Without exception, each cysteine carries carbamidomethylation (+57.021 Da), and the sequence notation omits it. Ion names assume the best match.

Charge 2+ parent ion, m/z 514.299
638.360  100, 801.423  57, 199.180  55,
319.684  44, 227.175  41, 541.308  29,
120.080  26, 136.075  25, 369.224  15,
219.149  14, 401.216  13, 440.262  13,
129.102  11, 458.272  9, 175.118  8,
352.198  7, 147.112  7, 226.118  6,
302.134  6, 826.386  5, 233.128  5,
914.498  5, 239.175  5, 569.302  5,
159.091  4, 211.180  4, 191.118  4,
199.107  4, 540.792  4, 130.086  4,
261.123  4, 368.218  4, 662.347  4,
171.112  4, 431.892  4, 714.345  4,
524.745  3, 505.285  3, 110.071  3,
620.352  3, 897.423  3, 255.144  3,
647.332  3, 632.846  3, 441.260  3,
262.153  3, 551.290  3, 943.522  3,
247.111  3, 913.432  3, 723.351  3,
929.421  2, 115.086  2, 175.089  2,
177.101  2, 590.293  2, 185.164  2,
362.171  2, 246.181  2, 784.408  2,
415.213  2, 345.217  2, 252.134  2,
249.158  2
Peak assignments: [(136.075, "Y immonium"), (171.112, "int. PT-CO"), (175.118, "y1"), (199.107, "int. PT"), (199.180, "a2"), (227.175, "b2"), (233.128, "int. YP-CO"), (255.144, "y2-NH3"), (261.123, "int. YP"), (262.153, "y5-H2O^2"), (319.684, "y6^2"), (352.198, "y3-NH3"), (362.171, "int. YPT"), (369.224, "y3"), (401.216, "y7^2"), (440.262, "y4"), (541.308, "y5"), (620.352, "y6-H2O"), (638.360, "y6"), (801.423, "y7")]
Sequence: IIYPTAPPR
Posterior probability: 0.99
Elemental formula: C49H78N12O12
Calculated monoisotopic mass: 1026.5862 Da
Backbone bonds with an ion: 6 of 8
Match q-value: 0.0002
Protein match: Lysophospholipase-like protein 1 (LYPLAL1, Q5VWZ2)
Organism: Homo sapiens
Order not fixed by the main ion series: none

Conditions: The analysed material came from Homo sapiens. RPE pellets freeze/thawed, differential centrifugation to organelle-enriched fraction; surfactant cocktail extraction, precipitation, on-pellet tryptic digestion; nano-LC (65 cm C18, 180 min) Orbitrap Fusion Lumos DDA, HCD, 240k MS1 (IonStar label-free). Conditions of this sample: material: retinal pigment epithelium, organelle-enriched fraction; clinical group: early AMD (Minnesota Grading System stage 2). The digest was prepared with trypsin. Tandem mass spectra were obtained on Orbitrap Fusion Lumos.